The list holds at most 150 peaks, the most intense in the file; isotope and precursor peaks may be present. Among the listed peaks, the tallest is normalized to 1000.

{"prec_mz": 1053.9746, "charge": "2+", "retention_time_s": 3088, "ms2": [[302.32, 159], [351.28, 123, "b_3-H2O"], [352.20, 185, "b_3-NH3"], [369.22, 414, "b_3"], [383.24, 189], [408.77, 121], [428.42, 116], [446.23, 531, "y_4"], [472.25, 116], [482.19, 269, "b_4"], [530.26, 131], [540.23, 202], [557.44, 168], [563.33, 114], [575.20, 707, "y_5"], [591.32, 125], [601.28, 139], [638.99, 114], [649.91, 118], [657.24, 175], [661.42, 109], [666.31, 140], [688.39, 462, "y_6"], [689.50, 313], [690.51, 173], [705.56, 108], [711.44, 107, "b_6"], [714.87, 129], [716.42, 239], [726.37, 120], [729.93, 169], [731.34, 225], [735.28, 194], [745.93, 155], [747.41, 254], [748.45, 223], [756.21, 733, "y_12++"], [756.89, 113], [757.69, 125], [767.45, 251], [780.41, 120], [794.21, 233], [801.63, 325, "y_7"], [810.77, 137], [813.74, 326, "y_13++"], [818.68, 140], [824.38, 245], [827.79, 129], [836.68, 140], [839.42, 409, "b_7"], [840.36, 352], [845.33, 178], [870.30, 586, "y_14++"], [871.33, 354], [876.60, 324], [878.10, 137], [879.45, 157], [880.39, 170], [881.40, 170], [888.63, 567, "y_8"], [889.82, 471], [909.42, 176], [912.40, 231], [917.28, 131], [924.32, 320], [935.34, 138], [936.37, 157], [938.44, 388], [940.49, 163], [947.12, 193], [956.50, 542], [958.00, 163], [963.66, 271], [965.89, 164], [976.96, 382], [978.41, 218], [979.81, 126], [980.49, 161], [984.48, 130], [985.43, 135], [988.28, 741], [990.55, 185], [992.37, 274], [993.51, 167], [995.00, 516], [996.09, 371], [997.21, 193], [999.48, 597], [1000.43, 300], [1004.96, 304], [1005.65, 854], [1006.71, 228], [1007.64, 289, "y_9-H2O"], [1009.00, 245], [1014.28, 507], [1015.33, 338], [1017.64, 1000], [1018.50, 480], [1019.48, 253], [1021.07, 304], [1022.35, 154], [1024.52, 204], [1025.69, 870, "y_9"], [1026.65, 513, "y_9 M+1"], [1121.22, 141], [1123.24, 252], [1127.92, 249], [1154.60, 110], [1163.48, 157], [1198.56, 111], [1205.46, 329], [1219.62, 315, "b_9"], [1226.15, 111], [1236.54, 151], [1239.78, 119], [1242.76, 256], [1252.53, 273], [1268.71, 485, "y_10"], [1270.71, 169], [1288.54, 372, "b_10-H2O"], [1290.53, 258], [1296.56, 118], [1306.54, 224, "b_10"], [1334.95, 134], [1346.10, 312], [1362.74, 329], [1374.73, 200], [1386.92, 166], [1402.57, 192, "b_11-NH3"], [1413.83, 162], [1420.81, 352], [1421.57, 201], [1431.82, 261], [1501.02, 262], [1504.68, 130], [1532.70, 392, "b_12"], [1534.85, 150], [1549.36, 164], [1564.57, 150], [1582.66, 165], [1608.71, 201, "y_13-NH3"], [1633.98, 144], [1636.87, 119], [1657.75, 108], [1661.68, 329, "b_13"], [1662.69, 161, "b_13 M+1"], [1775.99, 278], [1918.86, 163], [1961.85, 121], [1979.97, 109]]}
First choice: (-17.03)-QEQIDNQY(+79.97)HSLLELGEK (prob. 99%)
Modified residues: cyclisation to pyroglutamate on the N-terminus and phosphorylation on Y8; Formula: C88H136N23O35P; Theoretical neutral mass: 2105.9307 Da; Precursor mass error: +1.9 ppm; Bonds covered: 11 of 16; From protein: Isoform 3 of Spectrin alpha chain, non-erythrocytic 1 (SPTAN1, Q13813-3); Protein's organism: Homo sapiens

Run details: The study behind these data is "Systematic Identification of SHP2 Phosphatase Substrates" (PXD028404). The sample originates from Homo sapiens. The sample: strain: HEK293 SHP2 knockout; material: cells; genotype: wild-type SHP2; treatment: EGF; extract: global, PT66 phosphotyrosine antibody and PolyMAC enrichment. Digestion was done with trypsin. Run on LTQ Orbitrap Velos, fragmented with CID. Fragment masses are of low resolution, good to about 0.5 m/z.